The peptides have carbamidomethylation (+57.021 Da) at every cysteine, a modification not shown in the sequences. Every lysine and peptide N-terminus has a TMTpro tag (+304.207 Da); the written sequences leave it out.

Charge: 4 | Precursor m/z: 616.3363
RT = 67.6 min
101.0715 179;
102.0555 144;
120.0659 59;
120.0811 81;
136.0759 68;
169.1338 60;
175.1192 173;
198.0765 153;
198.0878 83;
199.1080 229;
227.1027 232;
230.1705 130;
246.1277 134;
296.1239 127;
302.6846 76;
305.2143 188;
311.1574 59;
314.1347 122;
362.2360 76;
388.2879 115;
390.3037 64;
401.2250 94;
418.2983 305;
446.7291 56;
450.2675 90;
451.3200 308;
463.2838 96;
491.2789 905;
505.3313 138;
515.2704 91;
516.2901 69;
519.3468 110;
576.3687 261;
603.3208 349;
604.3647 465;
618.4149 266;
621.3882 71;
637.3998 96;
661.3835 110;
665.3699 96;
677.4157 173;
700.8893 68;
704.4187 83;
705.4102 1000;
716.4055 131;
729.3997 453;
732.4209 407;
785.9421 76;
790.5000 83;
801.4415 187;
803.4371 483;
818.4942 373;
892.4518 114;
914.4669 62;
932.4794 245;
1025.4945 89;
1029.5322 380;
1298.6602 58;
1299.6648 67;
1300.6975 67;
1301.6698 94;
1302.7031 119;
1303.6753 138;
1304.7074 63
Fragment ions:
- Imm-Q, 101.0715
- Imm-E, 102.0555
- Imm-Y, 136.0759
- tag ion, 305.2143
- b1, 362.2360
- y4 2+, 450.2675
- y1, 451.3200
- a2, 463.2838
- b2, 491.2789
- a3, 576.3687
- b3, 604.3647
- y8 2+, 665.3699
- y9 2+, 700.8893
- y10 2+, 729.3997
- b4, 732.4209
- y11 2+, 785.9421
- b5, 892.4518
Best candidate: GELQCIGATTLDEYRK, probability 50% or GELQCIGATTIDEYRK, probability 50%
Measured neutral mass: 2461.316 Da

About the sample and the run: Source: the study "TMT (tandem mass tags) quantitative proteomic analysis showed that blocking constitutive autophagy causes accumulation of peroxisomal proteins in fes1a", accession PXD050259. Organism of origin: Arabidopsis thaliana. The sample: material: seedlings; medium: MS solid medium. The digesting enzyme was trypsin. Fragmentation was carried out by HCD, with Q Exactive HF as the instrument.